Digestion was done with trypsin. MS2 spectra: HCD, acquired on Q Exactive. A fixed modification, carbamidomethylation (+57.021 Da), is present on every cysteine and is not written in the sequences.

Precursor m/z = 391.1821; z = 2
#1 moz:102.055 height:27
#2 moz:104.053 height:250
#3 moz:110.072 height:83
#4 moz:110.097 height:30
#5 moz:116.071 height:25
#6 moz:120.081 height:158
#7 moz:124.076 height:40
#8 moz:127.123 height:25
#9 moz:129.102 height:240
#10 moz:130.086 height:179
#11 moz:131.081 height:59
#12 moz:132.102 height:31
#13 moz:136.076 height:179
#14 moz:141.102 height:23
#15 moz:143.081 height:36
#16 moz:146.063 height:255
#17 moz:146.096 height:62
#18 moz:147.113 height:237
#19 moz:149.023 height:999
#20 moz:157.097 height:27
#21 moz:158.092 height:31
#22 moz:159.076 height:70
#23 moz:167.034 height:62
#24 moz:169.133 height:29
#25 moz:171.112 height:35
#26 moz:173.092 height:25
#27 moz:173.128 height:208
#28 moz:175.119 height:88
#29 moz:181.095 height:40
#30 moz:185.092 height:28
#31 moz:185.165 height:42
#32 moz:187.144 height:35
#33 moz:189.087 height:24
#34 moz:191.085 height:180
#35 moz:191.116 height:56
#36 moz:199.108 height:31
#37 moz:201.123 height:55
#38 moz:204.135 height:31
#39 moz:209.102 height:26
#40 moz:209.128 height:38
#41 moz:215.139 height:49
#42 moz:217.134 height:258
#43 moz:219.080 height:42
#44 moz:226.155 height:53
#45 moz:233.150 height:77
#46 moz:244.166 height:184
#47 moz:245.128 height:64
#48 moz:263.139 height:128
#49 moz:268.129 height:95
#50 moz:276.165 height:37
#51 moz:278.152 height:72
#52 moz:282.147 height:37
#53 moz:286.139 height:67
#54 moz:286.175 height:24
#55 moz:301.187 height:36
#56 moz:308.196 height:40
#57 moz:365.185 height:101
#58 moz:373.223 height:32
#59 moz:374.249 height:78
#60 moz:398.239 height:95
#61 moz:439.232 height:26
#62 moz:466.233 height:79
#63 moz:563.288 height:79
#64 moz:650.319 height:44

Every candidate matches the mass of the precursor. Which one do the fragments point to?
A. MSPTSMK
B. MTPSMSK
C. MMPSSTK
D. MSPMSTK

A (MSPTSMK). Matched ions (b and y): 8 for A, 3 for B, 2 for C and 6 for D.

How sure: 99%
Explained peaks: 147.113 y1 | 278.152 y2 | 365.185 y3 | 466.233 y4 | 563.288 y5 | 282.147 y5++ | 650.319 y6 | 219.080 b2 | 129.102 y1-H2O | 130.086 y1-NH3 | 191.085 a2 | 268.129 SPT-H2O internal | 286.139 SPT internal | 104.053 Imm-M